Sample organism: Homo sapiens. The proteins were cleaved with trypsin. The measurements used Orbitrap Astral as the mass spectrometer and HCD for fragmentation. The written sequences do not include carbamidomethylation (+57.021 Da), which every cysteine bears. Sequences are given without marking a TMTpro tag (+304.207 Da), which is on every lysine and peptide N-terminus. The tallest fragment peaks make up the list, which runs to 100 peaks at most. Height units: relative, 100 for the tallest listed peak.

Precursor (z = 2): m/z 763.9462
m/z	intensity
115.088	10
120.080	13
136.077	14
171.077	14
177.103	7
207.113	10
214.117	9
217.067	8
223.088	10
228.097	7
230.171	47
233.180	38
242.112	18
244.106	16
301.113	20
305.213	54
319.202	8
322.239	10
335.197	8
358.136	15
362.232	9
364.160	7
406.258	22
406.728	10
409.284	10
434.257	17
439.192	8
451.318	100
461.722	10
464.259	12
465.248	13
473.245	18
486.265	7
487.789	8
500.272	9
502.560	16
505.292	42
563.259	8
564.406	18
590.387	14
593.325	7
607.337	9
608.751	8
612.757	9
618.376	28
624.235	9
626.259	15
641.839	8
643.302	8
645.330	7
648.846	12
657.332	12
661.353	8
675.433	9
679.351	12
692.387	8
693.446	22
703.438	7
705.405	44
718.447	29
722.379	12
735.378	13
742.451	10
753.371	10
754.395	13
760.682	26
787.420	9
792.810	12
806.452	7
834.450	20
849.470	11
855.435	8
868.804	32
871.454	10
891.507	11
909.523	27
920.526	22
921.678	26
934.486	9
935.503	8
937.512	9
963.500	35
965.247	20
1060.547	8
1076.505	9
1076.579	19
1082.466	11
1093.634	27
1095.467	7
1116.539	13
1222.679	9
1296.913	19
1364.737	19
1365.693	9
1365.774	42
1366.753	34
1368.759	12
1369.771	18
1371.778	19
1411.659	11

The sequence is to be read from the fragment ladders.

Charge 2+ and m/z 763.9462 put the neutral mass of the precursor at 1525.878 Da.

The y series goes from the C-terminus, and its starting value is water plus a proton (19.018):
y1 451.318: +432.300 = K(+304.21)
y2 564.406: +113.088 = L/I
y3 693.446: +129.040 = E
y5 909.523: +216.077 = perhaps D + T, or E + S (order unknown)
y7 1093.634: +184.111 = perhaps A + L/I (order unknown)
From the last y ion to the intact peptide (MH+): 433.25 = E with the terminal +304.21

Series: b; read from: N-terminus; start: a proton (1.007):
b1 434.257: +433.250 = E with the terminal +304.21
b2 505.292: +71.035 = A
b3 618.376: +113.084 = L/I
b4 705.405: +87.029 = S
b5 834.450: +129.045 = E
b6 963.500: +129.050 = E
b7 1076.579: +113.079 = L/I
Remainder from the last b ion to MH+ minus water: 432.30 = K(+304.21)

So the match is EALSEEIK, and its mass works out to 1525.885 Da. Telling L from I takes more than these masses.

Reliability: 99%
Assigned peaks: 451.318 y1, 564.406 y2, 693.446 y3, 909.523 y5, 1093.634 y7, 434.257 b1, 505.292 b2, 618.376 b3, 705.405 b4, 834.450 b5, 963.500 b6, 1076.579 b7, 675.433 y3-H2O, 891.507 y5-H2O, 406.258 a1, 590.387 a3, 806.452 a5, 935.503 a6, 305.213 whole tag